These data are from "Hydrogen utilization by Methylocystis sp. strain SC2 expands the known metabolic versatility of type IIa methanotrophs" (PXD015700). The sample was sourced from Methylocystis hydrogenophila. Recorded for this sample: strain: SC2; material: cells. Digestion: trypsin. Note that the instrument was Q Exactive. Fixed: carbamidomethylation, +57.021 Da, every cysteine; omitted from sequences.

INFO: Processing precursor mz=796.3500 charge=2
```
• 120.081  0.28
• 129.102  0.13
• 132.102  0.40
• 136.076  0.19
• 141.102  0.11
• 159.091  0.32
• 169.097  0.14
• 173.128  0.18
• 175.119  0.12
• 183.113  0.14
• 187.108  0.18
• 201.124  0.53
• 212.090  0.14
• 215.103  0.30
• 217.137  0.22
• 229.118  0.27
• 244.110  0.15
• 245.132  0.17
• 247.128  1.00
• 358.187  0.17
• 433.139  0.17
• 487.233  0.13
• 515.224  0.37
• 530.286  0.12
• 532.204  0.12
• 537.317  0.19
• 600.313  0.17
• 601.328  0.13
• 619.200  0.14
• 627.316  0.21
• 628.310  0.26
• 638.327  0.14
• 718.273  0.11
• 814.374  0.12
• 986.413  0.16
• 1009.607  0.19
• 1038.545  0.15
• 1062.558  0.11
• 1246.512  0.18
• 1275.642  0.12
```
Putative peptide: AAGWEIGEDGMEVDL
Confidence in the match: 99%
Molecular formula: C68H102N16O26S
Theoretical neutral mass: 1590.6872 Da
Mass error: -1.1 ppm
Backbone bonds with an ion: 7 of 14
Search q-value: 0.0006
Source protein: Coenzyme PQQ synthesis protein B (pqqB, A0ABX6ELL0)
Residues: 295-309
Peptide ends: one end was not made by the enzyme
Residues the ladder does not order: A1-E5, G7-E8, D9-G10, M11-E12
Peak annotations:
y2: 247.128
y1: 132.102
b5: 515.224
Imm-W: 159.091
y2-18: 229.118
b6: 628.310
b12: 1246.512
a6: 600.313
int EDGM: 433.139
b10: 986.413
a5: 487.233
b8: 814.374